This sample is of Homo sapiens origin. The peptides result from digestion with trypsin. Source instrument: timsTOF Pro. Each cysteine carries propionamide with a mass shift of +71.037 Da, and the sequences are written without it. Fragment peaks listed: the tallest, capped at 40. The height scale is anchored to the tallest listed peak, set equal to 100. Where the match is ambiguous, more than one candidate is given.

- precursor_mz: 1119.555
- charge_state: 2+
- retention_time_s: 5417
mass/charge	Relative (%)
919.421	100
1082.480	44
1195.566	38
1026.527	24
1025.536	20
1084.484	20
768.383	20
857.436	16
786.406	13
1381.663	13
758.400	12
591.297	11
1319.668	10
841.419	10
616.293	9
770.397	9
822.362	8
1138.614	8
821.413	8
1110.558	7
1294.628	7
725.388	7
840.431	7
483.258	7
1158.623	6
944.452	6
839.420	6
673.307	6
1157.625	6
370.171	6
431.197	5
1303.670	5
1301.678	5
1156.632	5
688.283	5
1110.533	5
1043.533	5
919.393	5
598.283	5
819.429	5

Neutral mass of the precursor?
It is 2237.095 Da, since (m/z − 1.00728) × 2 gives that value.

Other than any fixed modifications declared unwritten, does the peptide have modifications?
No, there is none to report.

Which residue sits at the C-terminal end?
Lysine, symbol K.

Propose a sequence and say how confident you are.
1. SVNSLDGLASVLYPGCDTLDK (prob. 99%)

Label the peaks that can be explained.
b4-18 = 370.171; b5-18 = 483.258; y5 = 591.297; y10^2 = 598.283; b6 = 616.293; b7 = 673.307; a8 = 758.400; b8-18 = 768.383; b8 = 786.406; y7 = 822.362; b9-18 = 839.420; b9 = 857.436; y8 = 919.421; b10 = 944.452; b11-18 = 1025.536; b11 = 1043.533; y9 = 1082.480; p-18^2 = 1110.558; b12-18 = 1138.614; b12 = 1156.632; b12 isotope = 1157.625; b12 2nd isotope = 1158.623; y10 = 1195.566; y11 = 1294.628; b13-18 = 1301.678; b13 = 1319.668; y12 = 1381.663